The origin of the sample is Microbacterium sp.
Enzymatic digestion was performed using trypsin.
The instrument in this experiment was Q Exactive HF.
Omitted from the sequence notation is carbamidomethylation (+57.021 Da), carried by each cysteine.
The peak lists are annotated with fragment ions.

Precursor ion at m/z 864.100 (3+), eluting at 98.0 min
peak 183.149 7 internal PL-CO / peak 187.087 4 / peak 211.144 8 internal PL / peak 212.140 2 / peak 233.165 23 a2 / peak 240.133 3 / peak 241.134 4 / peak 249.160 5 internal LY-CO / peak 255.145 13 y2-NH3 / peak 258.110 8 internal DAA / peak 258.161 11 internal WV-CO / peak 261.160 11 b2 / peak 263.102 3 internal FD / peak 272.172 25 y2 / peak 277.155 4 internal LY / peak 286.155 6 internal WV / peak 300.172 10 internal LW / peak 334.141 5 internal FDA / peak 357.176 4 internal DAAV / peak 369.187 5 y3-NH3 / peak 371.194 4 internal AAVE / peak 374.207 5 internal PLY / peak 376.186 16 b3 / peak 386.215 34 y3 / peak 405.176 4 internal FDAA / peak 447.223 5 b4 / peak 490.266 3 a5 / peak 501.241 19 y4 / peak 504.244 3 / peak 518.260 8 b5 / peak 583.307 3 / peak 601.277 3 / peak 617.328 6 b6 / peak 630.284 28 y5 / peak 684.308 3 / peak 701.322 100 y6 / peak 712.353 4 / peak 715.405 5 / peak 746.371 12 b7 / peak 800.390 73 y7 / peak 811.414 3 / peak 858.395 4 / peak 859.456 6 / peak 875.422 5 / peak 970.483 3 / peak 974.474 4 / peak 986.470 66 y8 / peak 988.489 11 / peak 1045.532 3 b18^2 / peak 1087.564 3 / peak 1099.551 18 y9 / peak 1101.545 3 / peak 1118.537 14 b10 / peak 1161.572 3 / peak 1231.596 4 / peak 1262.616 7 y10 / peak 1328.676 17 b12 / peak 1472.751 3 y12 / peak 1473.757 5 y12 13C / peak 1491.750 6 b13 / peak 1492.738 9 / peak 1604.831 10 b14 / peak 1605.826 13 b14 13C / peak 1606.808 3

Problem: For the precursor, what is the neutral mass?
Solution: With 1.00728 as the proton mass, (m/z − 1.00728) × 3 = 2589.278 Da.

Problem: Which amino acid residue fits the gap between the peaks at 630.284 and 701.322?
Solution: Observed difference: 71.038. Matching residue: alanine (A). Residue mass: 71.037.

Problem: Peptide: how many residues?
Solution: The peptide is 22 residues long.

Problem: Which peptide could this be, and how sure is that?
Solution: LFDAAVEKDEPLYLWVAEDNPR 99%

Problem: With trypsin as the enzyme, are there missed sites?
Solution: 1 (after K8).

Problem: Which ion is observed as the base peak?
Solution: What appears at m/z 701.322 is y6, namely the last 6 residues (AEDNPR), charge 1+.

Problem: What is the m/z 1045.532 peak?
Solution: m/z 1045.532 is due to b18^2, that is, the first 18 residues (LFDAAVEKDEPLYLWVAE), charge 2+.